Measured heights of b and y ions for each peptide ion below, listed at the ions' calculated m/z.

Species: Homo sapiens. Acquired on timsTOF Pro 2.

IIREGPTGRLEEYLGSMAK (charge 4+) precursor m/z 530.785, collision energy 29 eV
303.668 57 y6++
349.190 36 y3
436.222 64 y4
493.244 100 y5
512.319 44 b4
569.341 61 b5
606.328 44 y6
611.849 63 b11++
666.393 57 b6
676.370 64 b12++
677.345 65 y12++
727.869 11 y13++
757.902 56 b13++
767.441 19 b7
814.444 24 b14++
886.471 37 b16++

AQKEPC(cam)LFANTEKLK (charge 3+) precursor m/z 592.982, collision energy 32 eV
357.666 73 b6++
366.716 100 y6++
388.292 14 y3
402.235 73 y7++
414.208 43 b7++
457.241 77 b4
475.769 55 y8++
487.742 24 b8++
517.334 54 y4
532.311 77 y9++
554.293 93 b5
618.382 70 y5
660.853 51 y11++
714.324 28 b6
725.374 63 y12++
732.425 85 y6
789.421 76 y13++
803.462 87 y7
827.408 54 b7
853.451 30 y14++
950.531 76 y8
974.476 54 b8
1063.615 6 y9

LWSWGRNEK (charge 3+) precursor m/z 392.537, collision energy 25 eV
387.203 59 b3
390.198 38 y3
395.204 49 y6++
438.720 55 y7++
450.727 44 b7++
531.759 65 y8++
573.282 36 b4
603.321 90 y5
789.400 64 y6
876.432 100 y7

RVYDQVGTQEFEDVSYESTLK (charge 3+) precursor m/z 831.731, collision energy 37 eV
331.666 85 b5++
361.245 38 y3
419.240 60 b3
448.277 45 y4
460.235 45 b8++
524.265 68 b9++
534.267 37 b4
577.319 56 y5
588.786 100 b10++
659.314 52 y11++
662.320 73 b11++
662.326 39 b5
726.841 53 b12++
740.383 95 y6
761.394 51 b6
784.355 45 b13++
787.865 16 y13++
818.416 44 b7
827.415 81 y7
877.405 40 b15++
919.463 64 b8
926.483 59 y8
1041.510 42 y9
1047.522 55 b9
1066.974 5 b18++
1170.552 23 y10
1176.564 33 b10
1317.621 25 y11
1323.633 50 b11
1446.663 40 y12

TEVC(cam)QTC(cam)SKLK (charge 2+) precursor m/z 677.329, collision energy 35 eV
231.098 100 b2
260.197 61 y2
635.354 66 y5
864.461 93 y7
1024.491 39 y8
1207.545 49 b10

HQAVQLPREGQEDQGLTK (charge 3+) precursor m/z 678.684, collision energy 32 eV
337.162 54 b3
339.190 52 b6++
418.266 40 y4
436.230 50 b4
546.325 46 y5
558.799 74 b10++
564.289 22 b5
661.352 63 y6
677.373 28 b6
679.339 93 y12++
735.881 86 y13++
744.863 48 b13++
799.910 67 y14++
837.403 100 b15++
849.444 36 y15++
884.963 99 y16++
944.469 96 b17++
948.992 78 y17++
975.474 6 y9
1244.649 39 b11

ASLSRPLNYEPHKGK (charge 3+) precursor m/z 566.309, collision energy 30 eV
283.674 63 y5++
332.229 39 y3
359.193 46 b4
363.219 49 b7++
420.240 74 b8++
429.727 71 y7++
469.288 53 y4
486.749 49 y8++
501.772 75 b9++
515.294 57 b5
566.293 100 b10++
566.341 48 y5
612.346 38 b6
669.867 54 y11++
683.349 31 b12++
695.383 27 y6
713.383 82 y12++
725.430 47 b7
769.926 50 y13++
813.442 44 y14++
839.473 9 b8
858.447 40 y7
1002.537 43 b9

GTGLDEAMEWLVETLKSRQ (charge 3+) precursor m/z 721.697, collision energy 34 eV
303.178 23 y2
329.182 42 b4
366.722 34 y6++
390.210 54 y3
431.243 52 y7++
444.209 21 b5
480.777 31 y8++
518.305 60 y4
537.319 29 y9++
573.251 21 b6
630.359 31 y10++
631.389 29 y5
644.289 28 b7
694.880 30 y11++
732.436 7 y6
760.401 60 y12++
775.329 19 b8
795.919 75 y13++
860.440 65 y14++
861.479 23 y7
904.372 3 b9
917.954 100 y15++
960.547 22 y8
974.496 25 y16++
1003.007 48 y17++
1073.631 6 y9
1090.451 18 b10
1259.711 23 y10
1431.646 21 b13